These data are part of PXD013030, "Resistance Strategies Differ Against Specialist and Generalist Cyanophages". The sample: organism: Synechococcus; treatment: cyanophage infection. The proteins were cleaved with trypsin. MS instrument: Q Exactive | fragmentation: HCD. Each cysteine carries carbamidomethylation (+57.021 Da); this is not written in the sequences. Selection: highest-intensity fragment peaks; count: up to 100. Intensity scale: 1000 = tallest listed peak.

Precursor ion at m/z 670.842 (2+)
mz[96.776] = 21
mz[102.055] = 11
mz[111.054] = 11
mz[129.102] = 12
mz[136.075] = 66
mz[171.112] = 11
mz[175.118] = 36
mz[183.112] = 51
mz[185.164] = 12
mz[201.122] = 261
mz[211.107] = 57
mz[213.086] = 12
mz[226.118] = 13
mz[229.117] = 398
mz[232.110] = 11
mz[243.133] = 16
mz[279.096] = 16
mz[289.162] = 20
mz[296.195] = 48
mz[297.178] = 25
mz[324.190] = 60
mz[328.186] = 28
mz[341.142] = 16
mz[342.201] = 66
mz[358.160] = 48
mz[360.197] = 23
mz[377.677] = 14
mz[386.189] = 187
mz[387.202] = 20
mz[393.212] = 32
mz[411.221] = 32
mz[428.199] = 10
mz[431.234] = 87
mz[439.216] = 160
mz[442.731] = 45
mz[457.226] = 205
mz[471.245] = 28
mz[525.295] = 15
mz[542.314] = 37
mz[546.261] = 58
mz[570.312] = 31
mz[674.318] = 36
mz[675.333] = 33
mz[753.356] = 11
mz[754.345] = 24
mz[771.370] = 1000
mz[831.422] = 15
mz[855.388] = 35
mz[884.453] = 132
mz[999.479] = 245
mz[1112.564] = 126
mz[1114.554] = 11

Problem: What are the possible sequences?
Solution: EVIDLPQDAANR - 99%

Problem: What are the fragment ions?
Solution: 175.12 [y1]; 289.16 [y2]; 360.20 [y3]; 431.23 [y4]; 546.26 [y5]; 674.32 [y6]; 771.37 [y7]; 386.19 [y7 2+]; 884.45 [y8]; 442.73 [y8 2+]; 999.48 [y9]; 1112.56 [y10]; 229.12 [b2]; 342.20 [b3]; 457.23 [b4]; 570.31 [b5]; 753.36 [y7-H2O]; 754.35 [y7-NH3]; 377.68 [y7-NH3 2+]; 211.11 [b2-H2O]; 324.19 [b3-H2O]; 439.22 [b4-H2O]; 102.06 [a1]; 201.12 [a2]; 542.31 [a5]; 226.12 [internal PQ]; 328.19 [internal VID]; 341.14 [internal PQD]

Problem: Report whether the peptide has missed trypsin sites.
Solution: No, none.